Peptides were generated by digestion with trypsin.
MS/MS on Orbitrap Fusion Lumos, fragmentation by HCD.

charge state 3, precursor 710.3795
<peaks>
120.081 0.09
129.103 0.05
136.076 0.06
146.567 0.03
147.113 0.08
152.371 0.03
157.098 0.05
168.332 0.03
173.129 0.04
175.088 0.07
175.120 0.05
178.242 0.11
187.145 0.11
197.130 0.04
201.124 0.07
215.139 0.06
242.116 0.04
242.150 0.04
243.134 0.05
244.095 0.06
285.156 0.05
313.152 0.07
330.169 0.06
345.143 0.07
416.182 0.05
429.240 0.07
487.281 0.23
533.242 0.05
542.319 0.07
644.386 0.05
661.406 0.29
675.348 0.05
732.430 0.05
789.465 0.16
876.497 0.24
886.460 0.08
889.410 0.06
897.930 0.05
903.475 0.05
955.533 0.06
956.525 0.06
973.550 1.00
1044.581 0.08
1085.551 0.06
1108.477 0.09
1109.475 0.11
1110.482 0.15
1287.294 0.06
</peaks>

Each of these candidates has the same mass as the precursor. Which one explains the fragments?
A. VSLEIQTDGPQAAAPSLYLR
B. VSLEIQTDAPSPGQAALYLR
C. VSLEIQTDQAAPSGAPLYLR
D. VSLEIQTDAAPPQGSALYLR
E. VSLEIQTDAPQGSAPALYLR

Candidate C: VSLEIQTDQAAPSGAPLYLR.

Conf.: 0.99
Explained peaks: 136.076 -> immonium Y | 173.129 -> internal SL-CO | 175.120 -> y_1 | 201.124 -> internal SL | 215.139 -> internal LE-CO | 242.116 -> internal PSG | 242.150 -> internal IQ | 243.134 -> internal LE | 244.095 -> internal DQ | 313.152 -> internal APSG | 330.169 -> internal SLE | 345.143 -> internal QTD | 416.182 -> internal TDQA | 429.240 -> b_4 | 487.281 -> y_9++ | 542.319 -> b_5 | 644.386 -> y_5-NH3 | 661.406 -> y_5 | 732.430 -> y_6 | 789.465 -> y_7 | 876.497 -> y_8 | 886.460 -> b_8 | 955.533 -> y_9-H2O | 956.525 -> y_9-NH3 | 973.550 -> y_9 | 1044.581 -> y_10 | 1085.551 -> b_10